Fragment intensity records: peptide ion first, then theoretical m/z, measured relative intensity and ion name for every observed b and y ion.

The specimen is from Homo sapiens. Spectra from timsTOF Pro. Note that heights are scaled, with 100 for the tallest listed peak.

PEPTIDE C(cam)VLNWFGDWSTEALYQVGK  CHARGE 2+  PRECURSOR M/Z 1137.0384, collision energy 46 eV
260.106: 24 [b2]
303.203: 100 [y3]
373.190: 16 [b3]
431.261: 9 [y4]
487.233: 35 [b4]
594.325: 34 [y5]
673.313: 21 [b5]
707.409: 20 [y6]
778.446: 8 [y7]
820.381: 8 [b6]
907.488: 67 [y8]
1008.536: 30 [y9]
1095.568: 50 [y10]
1265.541: 9 [b10]
1281.647: 50 [y11]
1366.589: 8 [b11]
1396.674: 9 [y12]
1600.764: 8 [y14]

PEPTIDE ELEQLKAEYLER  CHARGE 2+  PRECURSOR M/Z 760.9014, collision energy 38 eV
372.177: 38 [b3]
500.235: 67 [b4]
580.309: 100 [y4]
613.319: 61 [b5]
709.352: 42 [y5]
780.389: 31 [y6]
908.484: 44 [y7]
941.494: 17 [b8]
1021.568: 18 [y8]
1149.626: 9 [y9]

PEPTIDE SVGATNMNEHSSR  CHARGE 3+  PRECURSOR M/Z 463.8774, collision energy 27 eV
349.183: 100 [y3]
365.167: 29 [y6^2]
486.242: 39 [y4]
487.709: 69 [y8^2]
538.233: 48 [y9^2]
573.751: 80 [y10^2]
602.262: 54 [y11^2]
615.284: 27 [y5]
729.327: 48 [y6]
860.368: 44 [y7]
974.411: 13 [y8]
1075.458: 36 [y9]

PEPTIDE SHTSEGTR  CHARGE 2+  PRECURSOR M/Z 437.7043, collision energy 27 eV
225.098: 81 [b2]
326.146: 29 [b3]
333.188: 58 [y3]
462.231: 32 [y4]
549.263: 100 [y5]
599.242: 15 [b6]
650.310: 91 [y6]

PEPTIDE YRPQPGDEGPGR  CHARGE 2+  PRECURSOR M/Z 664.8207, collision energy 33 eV
320.172: 98 [b2]
329.193: 75 [y3]
386.215: 72 [y4]
515.257: 69 [y5]
545.283: 77 [b4]
687.306: 18 [y7]
699.357: 52 [b6]
784.358: 72 [y8]
814.384: 100 [b7]
912.417: 100 [y9]
943.427: 18 [b8]
1000.448: 41 [b9]
1009.470: 90 [y10]

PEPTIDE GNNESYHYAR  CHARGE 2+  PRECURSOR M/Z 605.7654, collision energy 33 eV
246.156: 100 [y2]
286.115: 16 [b3]
409.219: 52 [y3]
415.157: 45 [b4]
546.278: 28 [y4]
665.253: 39 [b6]
709.342: 29 [y5]
796.374: 8 [y6]
802.311: 33 [b7]
925.416: 7 [y7]
1039.459: 6 [y8]

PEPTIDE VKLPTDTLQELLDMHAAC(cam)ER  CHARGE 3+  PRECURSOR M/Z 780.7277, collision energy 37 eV
228.171: 5 [b2]
270.181: 26 [b5^2]
304.162: 12 [y2]
341.255: 44 [b3]
372.166: 21 [y6^2]
437.687: 32 [y7^2]
438.307: 10 [b4]
464.192: 14 [y3]
495.200: 27 [y8^2]
535.229: 27 [y4]
551.742: 10 [y9^2]
563.311: 14 [b10^2]
606.266: 23 [y5]
608.284: 15 [y10^2]
654.382: 3 [b6]
672.805: 6 [y11^2]
733.909: 10 [b13^2]
736.835: 7 [y12^2]
743.325: 9 [y6]
755.430: 9 [b7]
793.377: 12 [y13^2]
799.429: 12 [b14^2]
843.901: 11 [y14^2]
867.958: 12 [b15^2]
874.366: 3 [y7]
901.414: 6 [y15^2]
903.477: 8 [b16^2]
989.393: 13 [y8]
996.572: 13 [b9]
1000.464: 100 [y17^2]
1057.006: 16 [y18^2]
1083.532: 10 [b19^2]
1102.477: 6 [y9]
1125.615: 12 [b10]
1215.561: 18 [y10]
1344.604: 6 [y11]

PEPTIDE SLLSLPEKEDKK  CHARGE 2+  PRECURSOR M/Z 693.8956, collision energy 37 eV
275.208: 26 [y2]
314.207: 100 [b3]
390.235: 13 [y3]
401.239: 10 [b4]
519.277: 39 [y4]
611.376: 42 [b6]
740.419: 45 [b7]
776.415: 58 [y6]
873.468: 51 [y7]
986.552: 32 [y8]
1073.584: 42 [y9]
1112.583: 29 [b10]
1186.668: 10 [y10]

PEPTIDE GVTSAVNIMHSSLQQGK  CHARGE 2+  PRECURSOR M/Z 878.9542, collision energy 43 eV
204.134: 100 [y2]
258.145: 49 [b3]
332.193: 49 [y3]
416.214: 69 [b5]
460.251: 21 [y4]
515.282: 30 [b6]
573.336: 33 [y5]
629.325: 23 [b7]
660.367: 48 [y6]
742.409: 56 [b8]
747.400: 21 [y7]
873.450: 17 [b9]
884.458: 81 [y8]
1010.509: 8 [b10]
1015.499: 64 [y9]
1097.541: 48 [b11]
1242.626: 18 [y11]
1297.657: 18 [b13]
1412.731: 47 [y13]
1425.715: 27 [b14]
1499.763: 29 [y14]

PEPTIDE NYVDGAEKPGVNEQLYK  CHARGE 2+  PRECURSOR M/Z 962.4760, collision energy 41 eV
278.114: 61 [b2]
310.176: 53 [y2]
377.182: 84 [b3]
423.260: 64 [y3]
492.209: 84 [b4]
551.319: 16 [y4]
680.361: 67 [y5]
749.310: 100 [b7]
877.405: 47 [b8]
1047.547: 61 [y9]
1501.692: 84 [b14]